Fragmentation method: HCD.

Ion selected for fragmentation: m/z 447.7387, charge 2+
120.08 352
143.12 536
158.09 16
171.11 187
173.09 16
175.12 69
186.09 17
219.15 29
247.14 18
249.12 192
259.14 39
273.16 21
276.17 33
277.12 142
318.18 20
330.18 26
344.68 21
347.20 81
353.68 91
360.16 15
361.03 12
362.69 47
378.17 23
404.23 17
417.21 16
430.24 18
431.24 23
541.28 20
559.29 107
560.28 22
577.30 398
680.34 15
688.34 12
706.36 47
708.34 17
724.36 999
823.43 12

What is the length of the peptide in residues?
Residue count: 8.

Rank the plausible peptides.
* AVFETATR (firm, 99%)

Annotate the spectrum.
120.08: imm. F, 143.12: a2, 158.09: y1-NH3, 171.11: b2, 173.09: internal TA, 175.12: y1, 219.15: internal VF-CO, 247.14: internal VF, 249.12: internal FE-CO, 259.14: y2-NH3, 276.17: y2, 277.12: internal FE, 318.18: b3, 330.18: y3-NH3, 347.20: y3, 353.68: y6-H2O++, 360.16: internal FET-H2O, 362.69: y6++, 378.17: internal FET, 430.24: y4-H2O, 559.29: y5-H2O, 577.30: y5, 706.36: y6-H2O, 724.36: y6, 823.43: y7

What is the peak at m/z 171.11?
m/z 171.11 represents b2, namely the first 2 residues (AV), charge 1+.